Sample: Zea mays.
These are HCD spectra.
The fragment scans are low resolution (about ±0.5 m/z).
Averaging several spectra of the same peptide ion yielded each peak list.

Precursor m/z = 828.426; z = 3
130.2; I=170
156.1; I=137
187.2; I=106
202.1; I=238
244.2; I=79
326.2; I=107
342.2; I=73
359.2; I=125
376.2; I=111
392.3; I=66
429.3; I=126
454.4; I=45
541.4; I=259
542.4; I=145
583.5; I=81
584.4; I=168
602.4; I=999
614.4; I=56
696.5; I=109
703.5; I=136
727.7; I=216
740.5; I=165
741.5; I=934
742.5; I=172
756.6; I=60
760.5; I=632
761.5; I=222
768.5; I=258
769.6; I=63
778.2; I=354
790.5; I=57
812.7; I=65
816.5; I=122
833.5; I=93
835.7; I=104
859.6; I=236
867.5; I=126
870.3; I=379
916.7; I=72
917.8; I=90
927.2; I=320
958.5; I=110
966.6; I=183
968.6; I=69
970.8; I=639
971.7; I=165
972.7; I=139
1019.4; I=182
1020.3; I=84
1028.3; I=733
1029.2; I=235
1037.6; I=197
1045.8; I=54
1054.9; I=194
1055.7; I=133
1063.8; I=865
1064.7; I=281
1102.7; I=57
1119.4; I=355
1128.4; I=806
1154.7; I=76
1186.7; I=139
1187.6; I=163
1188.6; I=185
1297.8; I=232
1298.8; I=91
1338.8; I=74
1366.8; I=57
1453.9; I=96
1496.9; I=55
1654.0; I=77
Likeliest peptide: DIEADSNALTRPVELVGTPGSVDK - confident, 99%
Formula: C105H175N29O40
Theoretical neutral mass: 2482.2551 Da
Share of listed intensity explained: 57%
Stretches of unproven order: P12-E14, P19-K24
Labelled peaks: 602.4 = y6, 1063.8 = y21(2+), 1128.4 = y22(2+), 1028.3 = y20(2+), 970.8 = y19(2+), 760.5 = y8, 870.3 = y17(2+), 1119.4 = y22-H2O(2+), 778.2 = y15(2+), 927.2 = y18(2+), 859.6 = y9, 1297.8 = y13, 761.5 = y8 isotope, 727.7 = y14(2+), 1054.9 = y21-H2O(2+), 130.2 = y1-NH3, 584.4 = y6-H2O, 1186.7 = b11, 703.5 = y7, 429.3 = b4, 816.5 = b8, 1453.9 = y14, 1298.8 = y13 isotope, 244.2 = y2-H2O, 756.6 = b14(2+), 790.5 = y23(3+), 1102.7 = b22-H2O(2+)